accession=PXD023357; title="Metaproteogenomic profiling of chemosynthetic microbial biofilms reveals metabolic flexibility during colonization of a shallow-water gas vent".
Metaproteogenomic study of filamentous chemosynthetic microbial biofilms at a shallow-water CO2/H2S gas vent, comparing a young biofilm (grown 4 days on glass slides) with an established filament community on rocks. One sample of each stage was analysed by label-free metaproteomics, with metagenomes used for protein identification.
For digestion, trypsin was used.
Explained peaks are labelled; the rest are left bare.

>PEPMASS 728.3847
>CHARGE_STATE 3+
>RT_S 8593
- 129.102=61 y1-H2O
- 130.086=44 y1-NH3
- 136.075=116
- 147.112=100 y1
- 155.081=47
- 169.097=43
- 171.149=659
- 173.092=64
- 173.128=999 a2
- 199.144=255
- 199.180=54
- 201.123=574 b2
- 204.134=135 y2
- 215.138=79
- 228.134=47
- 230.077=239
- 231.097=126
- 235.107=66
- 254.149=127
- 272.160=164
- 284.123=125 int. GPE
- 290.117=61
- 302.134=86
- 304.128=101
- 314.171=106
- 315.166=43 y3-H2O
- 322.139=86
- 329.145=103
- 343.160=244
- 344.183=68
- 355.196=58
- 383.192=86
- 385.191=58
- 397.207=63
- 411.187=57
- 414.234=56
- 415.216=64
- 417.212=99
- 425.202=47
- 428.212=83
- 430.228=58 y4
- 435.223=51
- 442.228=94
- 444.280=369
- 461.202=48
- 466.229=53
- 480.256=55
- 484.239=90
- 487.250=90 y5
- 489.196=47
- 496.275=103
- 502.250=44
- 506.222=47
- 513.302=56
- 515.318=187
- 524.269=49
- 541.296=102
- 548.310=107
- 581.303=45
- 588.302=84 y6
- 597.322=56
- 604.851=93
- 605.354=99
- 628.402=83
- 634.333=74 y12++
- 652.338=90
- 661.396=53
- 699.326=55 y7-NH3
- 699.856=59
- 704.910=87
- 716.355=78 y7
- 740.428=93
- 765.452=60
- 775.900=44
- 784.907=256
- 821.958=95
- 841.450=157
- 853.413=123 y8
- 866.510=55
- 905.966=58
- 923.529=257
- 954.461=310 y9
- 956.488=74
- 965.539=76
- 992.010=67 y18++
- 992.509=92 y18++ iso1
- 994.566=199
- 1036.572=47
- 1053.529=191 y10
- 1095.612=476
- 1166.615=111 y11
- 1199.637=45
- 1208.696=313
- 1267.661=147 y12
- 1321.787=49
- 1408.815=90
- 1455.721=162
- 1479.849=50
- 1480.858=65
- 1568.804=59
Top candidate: LSREILGM[Oxidation]TLVTHQTGPEGK
Est. probability: 0.99
PTMs: oxidation on M8; Chemical formula: C93H159N27O31S; Monoisotopic mass: 2182.1416 Da; Precursor mass error: -4.3 ppm; Intensity explained: 29%; Bonds covered: 12 of 19